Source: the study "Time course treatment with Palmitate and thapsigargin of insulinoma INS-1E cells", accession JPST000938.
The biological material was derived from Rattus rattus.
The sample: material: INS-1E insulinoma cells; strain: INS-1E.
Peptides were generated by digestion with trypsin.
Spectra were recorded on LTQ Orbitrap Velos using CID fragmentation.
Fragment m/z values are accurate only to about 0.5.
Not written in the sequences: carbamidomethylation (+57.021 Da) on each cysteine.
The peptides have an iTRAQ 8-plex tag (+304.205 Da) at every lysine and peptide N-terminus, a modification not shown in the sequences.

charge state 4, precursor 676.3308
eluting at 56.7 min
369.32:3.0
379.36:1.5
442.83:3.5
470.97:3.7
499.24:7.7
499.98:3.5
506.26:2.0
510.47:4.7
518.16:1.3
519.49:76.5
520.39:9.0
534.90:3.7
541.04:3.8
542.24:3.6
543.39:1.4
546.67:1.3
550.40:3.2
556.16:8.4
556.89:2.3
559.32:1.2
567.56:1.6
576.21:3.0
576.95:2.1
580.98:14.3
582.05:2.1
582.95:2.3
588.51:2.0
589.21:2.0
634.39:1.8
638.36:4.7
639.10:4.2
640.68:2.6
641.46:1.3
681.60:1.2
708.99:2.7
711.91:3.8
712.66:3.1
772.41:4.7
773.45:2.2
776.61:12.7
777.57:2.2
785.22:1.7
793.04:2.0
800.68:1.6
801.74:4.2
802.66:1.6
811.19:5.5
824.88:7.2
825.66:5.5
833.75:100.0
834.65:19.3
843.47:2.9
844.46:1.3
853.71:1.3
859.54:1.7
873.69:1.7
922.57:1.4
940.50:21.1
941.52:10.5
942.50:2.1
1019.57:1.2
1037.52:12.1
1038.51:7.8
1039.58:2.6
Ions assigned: y6+ (772.41), y7+ +A (843.47), y8+ +P (940.50), y8++ (470.97), y9+ +P (1037.52), y9++ (519.49), b4++ (580.98), b7++ +DM(ox)E (776.61), b8++ +N (833.75), y6+ isotope (773.45), y7+ isotope (844.46), y8+ isotope (941.52), y9+ isotope (1038.51)
Best hit: KM(ox)LYDM(ox)ENPPADDYFGR
Estimated probability: 99%
Alternatives: none close
Error: -1.4 ppm; Share of listed intensity explained: 62%; Bonds covered: 6 of 16; Neutral mass: 2701.294 Da; Order not shown by the fragments: K1-Y4, D5-E7, D12-R17